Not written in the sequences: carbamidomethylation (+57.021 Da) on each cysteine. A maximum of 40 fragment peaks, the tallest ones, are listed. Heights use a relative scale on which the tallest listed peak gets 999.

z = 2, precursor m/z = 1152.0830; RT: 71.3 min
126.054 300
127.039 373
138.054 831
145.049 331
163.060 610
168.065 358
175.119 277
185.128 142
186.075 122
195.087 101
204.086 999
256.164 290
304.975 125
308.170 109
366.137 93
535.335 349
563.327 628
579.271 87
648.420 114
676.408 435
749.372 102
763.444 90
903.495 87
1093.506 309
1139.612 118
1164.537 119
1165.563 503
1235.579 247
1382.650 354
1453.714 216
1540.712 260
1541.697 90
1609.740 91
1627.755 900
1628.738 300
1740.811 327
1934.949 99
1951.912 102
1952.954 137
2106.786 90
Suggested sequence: ALALGHLSSAFAASQEAVTSSER
Conf.: 99%
Mods: none; Elemental formula: C98H159N29O35; Theoretical neutral mass: 2302.1553 Da; Cleavages seen: 12 of 22; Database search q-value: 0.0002; Protein: GPI-anchor transamidase component PIGS (Pigs, Q6PD26); Location: 478-500; Organism: Mus musculus; Stretches of unproven order: A1-L2, L4-H6, S9-A10, S14-E16, A17-V18, T19-E22
Assignments:
175.12 → y1
185.13 → b2
195.09 → GH internal
256.16 → b3
308.17 → LGH internal
535.34 → a6
563.33 → b6
579.27 → y5
648.42 → a7
676.41 → b7
749.37 → y7
763.44 → b8
903.50 → b10-H2O
1093.51 → y10
1139.61 → b12
1164.54 → y11
1235.58 → y12
1382.65 → y13
1540.71 → y15
1609.74 → y16-H2O
1627.76 → y16
1740.81 → y17

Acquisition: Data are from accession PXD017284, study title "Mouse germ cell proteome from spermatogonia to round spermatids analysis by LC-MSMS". The biological material was derived from Mus musculus. Recorded for this sample: material: male germ cells; fraction: fraction 4. Enzyme: trypsin. Instrument: Q Exactive HF (fragmentation by HCD).